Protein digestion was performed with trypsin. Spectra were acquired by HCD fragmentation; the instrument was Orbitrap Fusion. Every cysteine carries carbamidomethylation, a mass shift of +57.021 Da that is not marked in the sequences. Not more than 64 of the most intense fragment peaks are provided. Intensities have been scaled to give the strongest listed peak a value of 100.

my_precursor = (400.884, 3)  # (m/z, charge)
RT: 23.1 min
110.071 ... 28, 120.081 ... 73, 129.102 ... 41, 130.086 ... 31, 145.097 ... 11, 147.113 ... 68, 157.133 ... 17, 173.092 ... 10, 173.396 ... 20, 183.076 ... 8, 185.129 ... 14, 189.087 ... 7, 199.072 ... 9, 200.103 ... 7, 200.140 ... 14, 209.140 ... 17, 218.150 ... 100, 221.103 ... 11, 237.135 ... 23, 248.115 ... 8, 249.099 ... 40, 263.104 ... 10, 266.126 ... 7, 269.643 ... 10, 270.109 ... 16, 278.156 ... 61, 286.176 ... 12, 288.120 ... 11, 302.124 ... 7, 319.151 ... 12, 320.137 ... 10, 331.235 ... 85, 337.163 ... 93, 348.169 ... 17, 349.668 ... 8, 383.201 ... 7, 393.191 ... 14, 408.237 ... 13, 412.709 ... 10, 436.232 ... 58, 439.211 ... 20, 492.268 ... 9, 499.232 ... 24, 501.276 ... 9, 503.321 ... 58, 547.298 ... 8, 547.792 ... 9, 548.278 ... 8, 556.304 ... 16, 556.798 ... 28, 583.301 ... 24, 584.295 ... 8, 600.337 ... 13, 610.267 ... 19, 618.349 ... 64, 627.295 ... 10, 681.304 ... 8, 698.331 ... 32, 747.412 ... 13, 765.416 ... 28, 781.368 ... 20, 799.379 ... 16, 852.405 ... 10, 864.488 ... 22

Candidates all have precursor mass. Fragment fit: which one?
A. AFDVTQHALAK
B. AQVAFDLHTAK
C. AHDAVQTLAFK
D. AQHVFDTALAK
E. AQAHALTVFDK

Which one? D, AQHVFDTALAK.

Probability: 99%
Labelled peaks: 110.07 -> imm. H | 120.08 -> imm. F | 129.10 -> y1-H2O | 130.09 -> y1-NH3 | 145.10 -> internal TA-CO | 147.11 -> y1 | 157.13 -> internal AL-CO | 173.09 -> internal TA | 183.08 -> b2-NH3 | 185.13 -> internal AL | 200.10 -> b2 | 200.14 -> y2-H2O | 209.14 -> internal HV-CO | 218.15 -> y2 | 237.14 -> internal HV | 263.10 -> internal FD | 266.13 -> internal QH | 270.11 -> internal DTA-H2O | 286.18 -> internal TAL | 288.12 -> internal DTA | 319.15 -> b3-H2O | 320.14 -> b3-NH3 | 331.24 -> y3 | 337.16 -> b3 | 349.67 -> b6++ | 408.24 -> a4 | 436.23 -> b4 | 492.27 -> y9-H2O++ | 499.23 -> internal HVFD | 501.28 -> y9++ | 503.32 -> y5 | 556.30 -> y10-H2O++ | 556.80 -> y10-NH3++ | 583.30 -> b5 | 600.34 -> y6-H2O | 618.35 -> y6 | 681.30 -> b6-NH3 | 698.33 -> b6 | 747.41 -> y7-H2O | 765.42 -> y7 | 781.37 -> b7-H2O | 799.38 -> b7 | 852.41 -> b8-H2O | 864.49 -> y8